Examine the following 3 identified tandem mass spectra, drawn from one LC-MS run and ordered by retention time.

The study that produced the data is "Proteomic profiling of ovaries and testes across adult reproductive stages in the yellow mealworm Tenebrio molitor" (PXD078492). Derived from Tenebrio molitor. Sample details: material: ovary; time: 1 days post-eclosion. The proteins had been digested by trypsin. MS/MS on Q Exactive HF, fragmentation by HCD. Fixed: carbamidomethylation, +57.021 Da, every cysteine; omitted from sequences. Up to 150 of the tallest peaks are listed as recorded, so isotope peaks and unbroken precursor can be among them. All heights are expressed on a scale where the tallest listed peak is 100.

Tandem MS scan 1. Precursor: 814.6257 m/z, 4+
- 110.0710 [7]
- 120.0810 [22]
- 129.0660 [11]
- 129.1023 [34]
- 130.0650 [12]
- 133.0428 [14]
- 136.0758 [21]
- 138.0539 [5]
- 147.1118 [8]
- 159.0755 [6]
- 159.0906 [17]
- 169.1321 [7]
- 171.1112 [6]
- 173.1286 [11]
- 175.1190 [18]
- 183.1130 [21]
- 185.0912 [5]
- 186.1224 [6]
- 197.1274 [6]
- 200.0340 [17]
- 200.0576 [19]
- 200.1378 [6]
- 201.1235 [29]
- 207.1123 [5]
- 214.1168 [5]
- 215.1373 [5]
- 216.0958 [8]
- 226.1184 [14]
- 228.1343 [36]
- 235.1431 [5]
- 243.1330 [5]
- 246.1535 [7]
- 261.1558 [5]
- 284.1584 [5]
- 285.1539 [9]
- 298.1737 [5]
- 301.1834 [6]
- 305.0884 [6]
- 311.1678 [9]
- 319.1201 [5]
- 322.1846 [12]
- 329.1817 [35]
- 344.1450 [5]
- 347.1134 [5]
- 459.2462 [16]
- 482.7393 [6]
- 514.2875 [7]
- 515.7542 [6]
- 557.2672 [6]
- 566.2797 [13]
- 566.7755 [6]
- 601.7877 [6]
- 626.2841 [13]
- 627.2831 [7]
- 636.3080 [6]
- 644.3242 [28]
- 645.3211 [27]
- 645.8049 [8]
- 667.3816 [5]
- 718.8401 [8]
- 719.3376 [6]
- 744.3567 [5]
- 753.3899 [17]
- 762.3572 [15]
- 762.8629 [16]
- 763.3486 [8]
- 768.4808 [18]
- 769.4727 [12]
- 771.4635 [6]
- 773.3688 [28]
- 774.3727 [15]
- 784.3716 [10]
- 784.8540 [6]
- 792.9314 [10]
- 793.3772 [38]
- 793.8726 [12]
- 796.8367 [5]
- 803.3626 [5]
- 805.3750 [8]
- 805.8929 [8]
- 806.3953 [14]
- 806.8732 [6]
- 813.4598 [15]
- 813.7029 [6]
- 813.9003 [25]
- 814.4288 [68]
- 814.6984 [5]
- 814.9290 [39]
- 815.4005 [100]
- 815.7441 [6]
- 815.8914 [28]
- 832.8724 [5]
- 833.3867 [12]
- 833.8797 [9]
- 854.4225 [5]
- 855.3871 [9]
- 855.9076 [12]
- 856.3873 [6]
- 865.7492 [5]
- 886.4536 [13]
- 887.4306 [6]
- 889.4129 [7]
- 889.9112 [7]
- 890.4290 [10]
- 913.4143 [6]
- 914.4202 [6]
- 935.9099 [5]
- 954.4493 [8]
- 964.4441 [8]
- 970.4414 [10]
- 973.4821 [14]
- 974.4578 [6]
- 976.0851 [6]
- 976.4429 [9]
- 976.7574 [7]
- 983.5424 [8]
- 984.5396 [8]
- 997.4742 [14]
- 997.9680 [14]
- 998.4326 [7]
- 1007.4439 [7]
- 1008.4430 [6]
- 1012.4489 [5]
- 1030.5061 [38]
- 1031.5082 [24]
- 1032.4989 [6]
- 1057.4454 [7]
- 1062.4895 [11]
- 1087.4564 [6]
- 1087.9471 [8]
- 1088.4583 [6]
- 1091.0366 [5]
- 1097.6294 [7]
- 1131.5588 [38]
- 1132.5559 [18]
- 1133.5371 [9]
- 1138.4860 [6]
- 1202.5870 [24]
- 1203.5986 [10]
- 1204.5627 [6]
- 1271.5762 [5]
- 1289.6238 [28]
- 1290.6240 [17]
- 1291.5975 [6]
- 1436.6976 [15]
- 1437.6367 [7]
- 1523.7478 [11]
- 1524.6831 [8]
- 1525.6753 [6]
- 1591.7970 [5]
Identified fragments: 110.0710 -> H immonium | 120.0810 -> F immonium | 129.0660 -> b2 | 133.0428 -> C(cam) immonium | 159.0755 -> int. SA | 159.0906 -> W immonium | 169.1321 -> int. PV-CO | 171.1112 -> int. AV | 173.1286 -> int. VT-CO | 175.1190 -> y1 | 183.1130 -> int. VT-H2O | 197.1274 -> int. PV | 200.1378 -> a3 | 201.1235 -> int. VT | 215.1373 -> int. LE-CO | 228.1343 -> b3 | 243.1330 -> int. LE | 298.1737 -> int. VTP | 311.1678 -> b4-H2O | 322.1846 -> y2 | 329.1817 -> b4 | 459.2462 -> y3 | 515.7542 -> y9 2+ | 557.2672 -> y10-H2O 2+ | 566.2797 -> y10 2+ | 636.3080 -> y12-H2O 2+ | 644.3242 -> y5 | 718.8401 -> y13 2+ | 719.3376 -> y13 2+ iso1 | 762.3572 -> y14 2+ | 762.8629 -> y14 2+ iso1 | 773.3688 -> y6 | 774.3727 -> y6 iso1 | 886.4536 -> y7 | 973.4821 -> y8 | 998.4326 -> y18-H2O 2+ | 1007.4439 -> y18 2+ | 1030.5061 -> y9 | 1031.5082 -> y9 iso1 | 1087.4564 -> y19 2+ | 1131.5588 -> y10 | 1132.5559 -> y10 iso1 | 1202.5870 -> y11 | 1203.5986 -> y11 iso1 | 1289.6238 -> y12 | 1290.6240 -> y12 iso1 | 1436.6976 -> y13 | 1523.7478 -> y14
First choice: GAVTPVKDQGQCGSCWSFSATGSLEGQHFR via the M+1 peak (confidence 0.99)
Modified residues: only the fixed ones; Calculated monoisotopic mass: 3253.4669 Da; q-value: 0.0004

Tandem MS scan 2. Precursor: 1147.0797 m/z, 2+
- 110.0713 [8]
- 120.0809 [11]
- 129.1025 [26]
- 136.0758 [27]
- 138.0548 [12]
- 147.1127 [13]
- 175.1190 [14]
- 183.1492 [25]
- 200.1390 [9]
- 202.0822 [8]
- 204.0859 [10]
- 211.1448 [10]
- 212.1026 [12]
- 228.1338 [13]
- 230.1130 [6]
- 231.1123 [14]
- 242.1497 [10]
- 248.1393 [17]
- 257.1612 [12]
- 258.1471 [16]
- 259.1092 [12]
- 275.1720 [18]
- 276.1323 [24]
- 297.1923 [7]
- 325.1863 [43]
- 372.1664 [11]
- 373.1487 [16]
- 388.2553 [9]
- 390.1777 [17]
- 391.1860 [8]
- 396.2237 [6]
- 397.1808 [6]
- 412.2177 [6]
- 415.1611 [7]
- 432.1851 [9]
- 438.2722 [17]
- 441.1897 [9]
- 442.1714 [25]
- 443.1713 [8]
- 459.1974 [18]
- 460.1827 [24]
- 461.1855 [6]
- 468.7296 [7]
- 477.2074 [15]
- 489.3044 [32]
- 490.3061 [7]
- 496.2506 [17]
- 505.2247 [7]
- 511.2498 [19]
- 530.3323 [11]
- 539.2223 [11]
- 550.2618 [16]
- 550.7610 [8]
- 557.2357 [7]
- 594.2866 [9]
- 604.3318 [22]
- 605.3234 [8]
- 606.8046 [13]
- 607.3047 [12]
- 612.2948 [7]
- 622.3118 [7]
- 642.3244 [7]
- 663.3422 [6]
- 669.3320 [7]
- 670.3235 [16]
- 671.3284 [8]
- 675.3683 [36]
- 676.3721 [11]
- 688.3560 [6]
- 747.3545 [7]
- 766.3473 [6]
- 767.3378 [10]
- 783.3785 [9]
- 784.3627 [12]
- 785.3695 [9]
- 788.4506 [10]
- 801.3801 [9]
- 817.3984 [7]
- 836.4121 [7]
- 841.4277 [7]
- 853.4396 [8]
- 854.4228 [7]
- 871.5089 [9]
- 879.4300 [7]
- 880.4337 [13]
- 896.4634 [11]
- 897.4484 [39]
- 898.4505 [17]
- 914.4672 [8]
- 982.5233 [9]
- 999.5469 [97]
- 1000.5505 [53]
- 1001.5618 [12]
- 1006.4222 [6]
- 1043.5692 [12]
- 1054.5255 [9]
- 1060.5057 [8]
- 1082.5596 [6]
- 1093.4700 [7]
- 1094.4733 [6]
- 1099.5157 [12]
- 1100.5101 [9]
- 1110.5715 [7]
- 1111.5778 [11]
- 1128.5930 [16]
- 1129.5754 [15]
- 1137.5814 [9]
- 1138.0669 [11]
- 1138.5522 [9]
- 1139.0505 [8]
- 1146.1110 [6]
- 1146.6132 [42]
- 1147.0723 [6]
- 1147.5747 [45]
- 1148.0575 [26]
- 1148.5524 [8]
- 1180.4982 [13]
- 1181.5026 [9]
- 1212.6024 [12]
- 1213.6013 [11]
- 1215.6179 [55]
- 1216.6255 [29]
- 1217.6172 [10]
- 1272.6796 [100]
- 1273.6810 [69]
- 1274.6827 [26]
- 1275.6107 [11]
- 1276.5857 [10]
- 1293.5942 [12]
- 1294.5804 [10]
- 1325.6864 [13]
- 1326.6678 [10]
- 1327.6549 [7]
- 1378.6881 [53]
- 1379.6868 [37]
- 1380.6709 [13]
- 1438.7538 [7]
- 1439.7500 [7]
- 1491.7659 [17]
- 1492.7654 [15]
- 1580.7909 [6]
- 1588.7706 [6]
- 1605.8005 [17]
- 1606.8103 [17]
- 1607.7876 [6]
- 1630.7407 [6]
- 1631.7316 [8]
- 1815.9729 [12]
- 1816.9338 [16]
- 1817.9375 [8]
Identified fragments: 120.0809 -> F immonium | 129.1025 -> y1-H2O | 136.0758 -> Y immonium | 147.1127 -> y1 | 183.1492 -> int. PI-CO | 200.1390 -> int. IN-CO | 202.0822 -> int. NS | 211.1448 -> int. PI | 212.1026 -> int. PN | 228.1338 -> int. IN | 242.1497 -> int. IQ | 248.1393 -> a2 | 257.1612 -> y2-H2O | 258.1471 -> y2-NH3 | 259.1092 -> b2-NH3 | 275.1720 -> y2 | 276.1323 -> b2 | 325.1863 -> int. PIN | 372.1664 -> b3-H2O | 373.1487 -> b3-NH3 | 388.2553 -> y3 | 390.1777 -> b3 | 396.2237 -> int. PNIA | 412.2177 -> int. NSPI | 438.2722 -> int. PINL | 459.1974 -> b4-H2O | 460.1827 -> b4-NH3 | 461.1855 -> b4-NH3 iso1 | 477.2074 -> b4 | 489.3044 -> y4 | 490.3061 -> y4 iso1 | 511.2498 -> int. PNIAD | 557.2357 -> b5-NH3 | 604.3318 -> y5 | 612.2948 -> int. PNIADT | 669.3320 -> b6-H2O | 670.3235 -> b6-NH3 | 671.3284 -> b6-NH3 iso1 | 675.3683 -> y6 | 676.3721 -> y6 iso1 | 783.3785 -> b7-H2O | 784.3627 -> b7-NH3 | 785.3695 -> b7-NH3 iso1 | 788.4506 -> y7 | 801.3801 -> b7 | 896.4634 -> b8-H2O | 897.4484 -> b8-NH3 | 898.4505 -> b8-NH3 iso1 | 914.4672 -> b8 | 982.5233 -> y9-NH3 | 999.5469 -> y9 | 1000.5505 -> y9 iso1 | 1001.5618 -> y9 iso2 | 1060.5057 -> b9-NH3 | 1082.5596 -> y19 2+ | 1110.5715 -> y10-H2O | 1111.5778 -> y10-NH3 | 1128.5930 -> y10 | 1137.5814 -> p-H2O 2+ | 1138.0669 -> p-NH3 2+ | 1215.6179 -> y11 | 1216.6255 -> y11 iso1 | 1275.6107 -> b11-H2O | 1276.5857 -> b11-NH3 | 1293.5942 -> b11 | 1378.6881 -> y12 | 1379.6868 -> y12 iso1 | 1491.7659 -> y13 | 1492.7654 -> y13 iso1 | 1588.7706 -> y14-NH3 | 1605.8005 -> y14 | 1606.8103 -> y14 iso1 | 1815.9729 -> y16
First choice: QFNSPINLYSEPNIADTIQK via the M+1 peak (confidence 0.99)
Modified residues: none; Calculated monoisotopic mass: 2291.1434 Da; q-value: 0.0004

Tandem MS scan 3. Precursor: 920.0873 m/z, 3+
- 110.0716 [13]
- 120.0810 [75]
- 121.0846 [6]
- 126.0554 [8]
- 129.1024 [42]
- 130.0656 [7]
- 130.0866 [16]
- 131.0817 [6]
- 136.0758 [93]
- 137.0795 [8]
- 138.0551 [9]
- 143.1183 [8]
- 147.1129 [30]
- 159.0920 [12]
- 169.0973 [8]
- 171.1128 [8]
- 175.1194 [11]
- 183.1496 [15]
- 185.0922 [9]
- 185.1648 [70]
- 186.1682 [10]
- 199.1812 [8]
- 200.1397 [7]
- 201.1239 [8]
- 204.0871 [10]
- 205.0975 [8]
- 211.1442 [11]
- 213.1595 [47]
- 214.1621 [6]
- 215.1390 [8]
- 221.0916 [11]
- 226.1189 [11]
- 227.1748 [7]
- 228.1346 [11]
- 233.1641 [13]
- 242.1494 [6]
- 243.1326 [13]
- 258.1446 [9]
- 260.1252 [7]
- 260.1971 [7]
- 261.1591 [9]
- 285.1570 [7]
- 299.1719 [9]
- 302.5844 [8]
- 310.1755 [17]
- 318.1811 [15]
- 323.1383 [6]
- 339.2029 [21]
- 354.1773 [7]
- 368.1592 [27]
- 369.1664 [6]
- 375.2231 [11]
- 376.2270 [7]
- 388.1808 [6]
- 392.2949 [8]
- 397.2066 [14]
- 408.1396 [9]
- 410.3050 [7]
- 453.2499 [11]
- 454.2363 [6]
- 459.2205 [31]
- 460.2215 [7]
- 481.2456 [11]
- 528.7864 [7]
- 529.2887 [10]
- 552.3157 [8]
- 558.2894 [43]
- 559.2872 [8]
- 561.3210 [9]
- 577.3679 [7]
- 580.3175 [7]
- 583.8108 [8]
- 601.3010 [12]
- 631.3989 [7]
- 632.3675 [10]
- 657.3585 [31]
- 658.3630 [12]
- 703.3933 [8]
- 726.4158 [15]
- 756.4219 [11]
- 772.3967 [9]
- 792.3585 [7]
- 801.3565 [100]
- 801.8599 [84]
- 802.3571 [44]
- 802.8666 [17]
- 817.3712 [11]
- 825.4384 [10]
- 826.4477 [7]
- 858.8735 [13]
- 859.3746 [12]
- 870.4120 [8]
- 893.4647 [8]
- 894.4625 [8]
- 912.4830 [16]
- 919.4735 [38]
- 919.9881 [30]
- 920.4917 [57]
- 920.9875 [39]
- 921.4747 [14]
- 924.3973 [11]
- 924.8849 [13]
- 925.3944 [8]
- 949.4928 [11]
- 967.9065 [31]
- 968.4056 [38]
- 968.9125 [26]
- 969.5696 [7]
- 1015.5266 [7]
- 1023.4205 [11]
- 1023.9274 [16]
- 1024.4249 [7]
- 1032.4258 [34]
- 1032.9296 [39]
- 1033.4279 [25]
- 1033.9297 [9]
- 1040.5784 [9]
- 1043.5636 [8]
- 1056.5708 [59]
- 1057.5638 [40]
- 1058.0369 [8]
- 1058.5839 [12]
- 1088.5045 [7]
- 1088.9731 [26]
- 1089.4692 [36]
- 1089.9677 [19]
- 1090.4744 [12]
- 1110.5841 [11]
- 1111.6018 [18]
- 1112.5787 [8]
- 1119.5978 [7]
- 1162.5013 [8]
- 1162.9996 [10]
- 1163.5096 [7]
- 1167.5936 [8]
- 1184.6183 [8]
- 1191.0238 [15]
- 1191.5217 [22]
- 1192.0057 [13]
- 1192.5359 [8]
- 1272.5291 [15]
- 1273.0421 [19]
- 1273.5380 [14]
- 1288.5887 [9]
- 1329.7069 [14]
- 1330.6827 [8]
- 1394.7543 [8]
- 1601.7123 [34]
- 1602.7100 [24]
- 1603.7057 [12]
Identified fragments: 120.0810 -> F immonium | 121.0846 -> F immonium iso1 | 129.1024 -> y1-H2O | 130.0866 -> y1-NH3 | 136.0758 -> Y immonium | 137.0795 -> Y immonium iso1 | 147.1129 -> y1 | 185.0922 -> int. PS | 185.1648 -> a2 | 186.1682 -> a2 iso1 | 205.0975 -> int. GF | 213.1595 -> b2 | 214.1621 -> b2 iso1 | 215.1390 -> int. LE-CO | 221.0916 -> int. YG | 233.1641 -> int. FL-CO | 243.1326 -> int. LE | 261.1591 -> int. FL | 310.1755 -> y2 | 318.1811 -> int. GFL | 368.1592 -> int. YGF | 369.1664 -> int. YGF iso1 | 397.2066 -> y3 | 481.2456 -> int. YGFL | 552.3157 -> a5 | 580.3175 -> b5 | 601.3010 -> y5 | 792.3585 -> y14-H2O 2+ | 801.3565 -> y14 2+ | 801.8599 -> y14 2+ iso1 | 802.3571 -> y14 2+ iso2 | 817.3712 -> y7 | 858.8735 -> y15 2+ | 859.3746 -> y15 2+ iso1 | 924.3973 -> y16 2+ | 967.9065 -> y17 2+ | 968.4056 -> y17 2+ iso1 | 968.9125 -> y17 2+ iso2 | 1023.4205 -> y18-H2O 2+ | 1023.9274 -> y18-NH3 2+ | 1024.4249 -> y18-NH3 2+ iso1 | 1032.4258 -> y18 2+ | 1032.9296 -> y18 2+ iso1 | 1033.4279 -> y18 2+ iso2 | 1033.9297 -> y18 2+ iso3 | 1088.5045 -> y9 | 1088.9731 -> y19 2+ | 1089.4692 -> y19 2+ iso1 | 1089.9677 -> y19 2+ iso2 | 1090.4744 -> y19 2+ iso3 | 1162.5013 -> y20 2+ | 1162.9996 -> y20 2+ iso1 | 1163.5096 -> y20 2+ iso2 | 1191.0238 -> y21 2+ | 1191.5217 -> y21 2+ iso1 | 1272.5291 -> y22 2+ | 1288.5887 -> y11 | 1601.7123 -> y14 | 1602.7100 -> y14 iso1 | 1603.7057 -> y14 iso2
First choice: LVYGFLESMDPSEAERDSEGFSYK via the M+2 peak (confidence 0.99)
Modified residues: none; Calculated monoisotopic mass: 2755.2323 Da; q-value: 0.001